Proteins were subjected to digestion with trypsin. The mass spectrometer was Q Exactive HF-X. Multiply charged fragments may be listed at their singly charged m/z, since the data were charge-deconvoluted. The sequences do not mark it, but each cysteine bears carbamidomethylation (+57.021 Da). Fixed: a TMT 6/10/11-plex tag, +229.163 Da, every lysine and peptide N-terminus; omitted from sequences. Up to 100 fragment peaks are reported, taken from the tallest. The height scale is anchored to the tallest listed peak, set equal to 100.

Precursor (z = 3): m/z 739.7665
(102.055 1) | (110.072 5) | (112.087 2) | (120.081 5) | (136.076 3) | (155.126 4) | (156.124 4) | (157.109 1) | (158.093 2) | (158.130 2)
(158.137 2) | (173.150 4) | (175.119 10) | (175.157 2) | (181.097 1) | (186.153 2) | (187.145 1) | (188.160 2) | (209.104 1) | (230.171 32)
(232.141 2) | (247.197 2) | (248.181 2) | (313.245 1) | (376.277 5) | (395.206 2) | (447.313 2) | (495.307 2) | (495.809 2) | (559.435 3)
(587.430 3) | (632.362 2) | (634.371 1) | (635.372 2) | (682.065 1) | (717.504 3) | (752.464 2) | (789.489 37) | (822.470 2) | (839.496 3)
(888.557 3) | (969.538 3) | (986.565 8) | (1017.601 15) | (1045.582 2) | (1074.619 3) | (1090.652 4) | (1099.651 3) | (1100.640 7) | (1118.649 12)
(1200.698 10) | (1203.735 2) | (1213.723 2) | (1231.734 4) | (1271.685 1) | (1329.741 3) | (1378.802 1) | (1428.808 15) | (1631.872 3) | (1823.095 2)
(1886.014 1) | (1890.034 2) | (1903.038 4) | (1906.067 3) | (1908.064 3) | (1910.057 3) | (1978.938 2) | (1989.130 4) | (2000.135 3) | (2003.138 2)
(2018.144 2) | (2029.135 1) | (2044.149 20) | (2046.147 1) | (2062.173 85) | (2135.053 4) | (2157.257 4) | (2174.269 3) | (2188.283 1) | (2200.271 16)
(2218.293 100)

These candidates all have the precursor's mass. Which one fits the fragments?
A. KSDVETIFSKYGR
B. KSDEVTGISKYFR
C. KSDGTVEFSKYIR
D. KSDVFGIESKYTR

Answer: A (KSDVETIFSKYGR). Matching b and y ions: 18 for A, 8 for B, 4 for C and 6 for D.

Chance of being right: 99%
Labelled peaks: {"y1": 175.119, "y2": 232.141, "y3": 395.206, "y4": 752.464, "y5": 839.496, "y6": 986.565, "y7": 1099.651, "y8": 1200.698, "y9": 1329.741, "y10": 1428.808, "b1": 587.430, "b3": 789.489, "b4": 888.557, "b5": 1017.601, "b6": 1118.649, "b7": 1231.734, "b8": 1378.802, "b10": 1823.095, "y1-H2O": 157.109, "y1-NH3": 158.093, "y5-NH3": 822.470, "y6-NH3": 969.538, "b6-H2O": 1100.640, "b7-H2O": 1213.723, "a1": 559.435, "a6": 1090.652, "a7": 1203.735, "Imm-E": 102.055, "Imm-R-NH3": 112.087, "Imm-F": 120.081, "Imm-Y": 136.076, "cleaved tag": 230.171}